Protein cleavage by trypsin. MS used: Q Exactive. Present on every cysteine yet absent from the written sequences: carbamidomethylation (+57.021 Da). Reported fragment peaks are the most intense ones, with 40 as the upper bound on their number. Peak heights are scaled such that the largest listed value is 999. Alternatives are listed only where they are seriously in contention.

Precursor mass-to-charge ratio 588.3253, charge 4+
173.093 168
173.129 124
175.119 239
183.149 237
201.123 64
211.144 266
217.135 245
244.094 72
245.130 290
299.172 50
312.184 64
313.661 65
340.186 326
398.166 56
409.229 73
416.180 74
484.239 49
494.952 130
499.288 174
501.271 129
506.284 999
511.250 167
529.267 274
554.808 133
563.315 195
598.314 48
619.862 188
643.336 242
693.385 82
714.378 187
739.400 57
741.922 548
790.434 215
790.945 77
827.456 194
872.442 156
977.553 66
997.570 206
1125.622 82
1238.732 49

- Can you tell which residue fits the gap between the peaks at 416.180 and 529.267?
  With a residue mass of 113.084, leucine or isoleucine (L/I) matches the gap of 113.087.

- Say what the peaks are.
  175.119 [y1] | 312.184 [y2] | 409.229 [y3] | 506.284 [y4] | 643.336 [y5] | 714.378 [y6] | 827.456 [y7] | 997.570 [y9] | 499.288 [y9(2+)] | 1125.622 [y10] | 563.315 [y10(2+)] | 1238.732 [y11] | 619.862 [y11(2+)] | 693.385 [y12(2+)] | 741.922 [y13(2+)] | 494.952 [y13(3+)] | 173.093 [b2] | 416.180 [b5] | 529.267 [b6] | 739.400 [b8] | 245.130 [y4-NH3(2+)] | 313.661 [y5-NH3(2+)] | 554.808 [y10-NH3(2+)] | 398.166 [b5-H2O] | 511.250 [b6-H2O] | 501.271 [a6] | 183.149 [int(IP-CO)] | 211.144 [int(IP)] | 244.094 [int(ADG)] | 299.172 [int(LQG)] | 340.186 [int(PLE)]

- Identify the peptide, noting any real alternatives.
  1. TAADGIPLEPFLQGLLAHPPHR, 99%

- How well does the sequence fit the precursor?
  The calculated m/z equals 588.3221; accordingly, the error equals +5.4 ppm.

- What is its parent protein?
  Probable potassium transport system protein Kup (kup, A0AAE8NM69, Burkholderia cepacia), residues 504 to 525 (shared; other genes: 1).

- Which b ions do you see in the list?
  b2, b5, b6 and b8.

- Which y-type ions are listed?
  y1, y2, y3, y4, y5, y6, y7, y9, y10, y11, y12 and y13.